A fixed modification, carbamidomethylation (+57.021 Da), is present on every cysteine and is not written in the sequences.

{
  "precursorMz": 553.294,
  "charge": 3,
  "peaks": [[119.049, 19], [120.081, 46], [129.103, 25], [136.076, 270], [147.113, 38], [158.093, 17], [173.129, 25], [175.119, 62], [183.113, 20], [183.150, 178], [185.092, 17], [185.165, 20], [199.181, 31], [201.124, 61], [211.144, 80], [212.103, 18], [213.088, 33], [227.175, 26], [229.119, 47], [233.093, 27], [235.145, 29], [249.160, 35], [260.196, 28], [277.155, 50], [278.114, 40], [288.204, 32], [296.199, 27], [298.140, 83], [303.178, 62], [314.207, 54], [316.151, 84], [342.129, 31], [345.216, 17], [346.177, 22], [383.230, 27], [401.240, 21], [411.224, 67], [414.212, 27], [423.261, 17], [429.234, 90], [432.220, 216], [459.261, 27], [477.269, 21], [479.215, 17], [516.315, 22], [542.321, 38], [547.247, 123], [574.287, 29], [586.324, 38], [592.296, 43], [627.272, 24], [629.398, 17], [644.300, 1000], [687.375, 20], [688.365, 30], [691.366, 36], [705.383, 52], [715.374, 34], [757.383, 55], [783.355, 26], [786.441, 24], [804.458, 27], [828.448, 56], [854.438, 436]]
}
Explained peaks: 136.08 imm Y | 158.09 y1-NH3 | 175.12 y1 | 183.15 int PL-CO | 185.09 int PD-CO | 199.18 int LI-CO | 201.12 a2 | 211.14 int PL | 213.09 int PD | 227.18 int LI | 229.12 b2 | 249.16 int IY-CO | 277.16 int IY | 296.20 int SLI-H2O | 298.14 b3-H2O | 303.18 y3 | 314.21 int SLI | 316.15 b3 | 342.13 int PDE | 401.24 a4 | 411.22 b4-H2O | 414.21 y4-H2O | 429.23 b4 | 432.22 y4 | 477.27 int SLIY | 542.32 b5 | 547.25 y5 | 627.27 y6-NH3 | 644.30 y6 | 687.38 b6-H2O | 705.38 b6 | 757.38 y7 | 786.44 b7-H2O | 804.46 b7 | 854.44 y8
Sequence: LDSLIYVPLPDEAGR
Probability correct: 0.99
Mods: none | Calculated mass: 1656.8723 Da | Share of listed intensity explained: 81% | Bond coverage: 12 of 14 | Source protein: CDC48 protein (SMACR_00109, A0A8S8ZNS3) | Location: 660-674 | Protein's organism: Sordaria macrospora | Measured neutral mass: 1656.860 Da | Stretches of unproven order: L1-D2, A13-G14

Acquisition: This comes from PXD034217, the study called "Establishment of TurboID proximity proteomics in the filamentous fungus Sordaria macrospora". Organism: Sordaria macrospora. Experimental condition: material: mycelium; medium: Sordaria Westergaard's medium with 50 nM biotin and 40 mg/L arginine; time: 4 days growth; treatment: biotin boost 10 µM, 30 min; extract: biotin affinity purification (Strep-Tactin). The proteins were cleaved with trypsin. Instrument for these spectra: Q Exactive HF. Fragment m/z values are singly charged equivalents where a charge could be assigned, and as recorded otherwise.